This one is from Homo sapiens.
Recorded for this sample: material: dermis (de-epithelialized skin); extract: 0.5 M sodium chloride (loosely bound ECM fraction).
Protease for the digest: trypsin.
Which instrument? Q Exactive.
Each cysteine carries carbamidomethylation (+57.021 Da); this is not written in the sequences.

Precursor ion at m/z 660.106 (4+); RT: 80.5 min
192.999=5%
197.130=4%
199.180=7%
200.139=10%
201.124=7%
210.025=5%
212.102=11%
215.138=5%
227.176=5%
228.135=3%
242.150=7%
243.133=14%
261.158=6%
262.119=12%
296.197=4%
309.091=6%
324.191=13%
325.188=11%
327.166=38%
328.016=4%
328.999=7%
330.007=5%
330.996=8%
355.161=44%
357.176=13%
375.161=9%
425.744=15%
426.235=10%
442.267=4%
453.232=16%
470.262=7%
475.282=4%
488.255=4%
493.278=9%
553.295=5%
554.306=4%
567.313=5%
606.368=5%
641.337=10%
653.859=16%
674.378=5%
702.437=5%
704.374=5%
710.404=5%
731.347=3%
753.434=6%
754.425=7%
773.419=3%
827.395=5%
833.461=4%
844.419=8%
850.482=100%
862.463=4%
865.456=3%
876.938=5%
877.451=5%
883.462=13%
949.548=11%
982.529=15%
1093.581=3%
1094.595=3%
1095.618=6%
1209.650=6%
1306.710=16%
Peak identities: y2 +NK (261.158); y5 +VGH (554.306); y6 +S (641.337); y7 +L (754.425); y8 +E (883.462); y9 +V (982.529); y10 +I (1095.618); y11 +N (1209.650); y12 +P (1306.710); y12(2+) (653.859); y13(2+) +L (710.404); b2 +LQ (242.150); b3 +D (357.176); b4 +I (470.262); b5 +P (567.313); b7 +YN (844.419); y8-H2O (865.456); b4-NH3 (453.232); b7-NH3 (827.395); a4 (442.267); int. NLP (325.188); int. PNIVE (553.295)
First choice: LQDIPYNIFNLPNIVELSVGHNK [secure, 99%]
Formula: C121H189N31O35
Calculated monoisotopic mass: 2636.3962 Da
Share of listed intensity explained: 30%
Bond coverage: 15 of 22
Source protein: Osteomodulin (OMD, Q99983)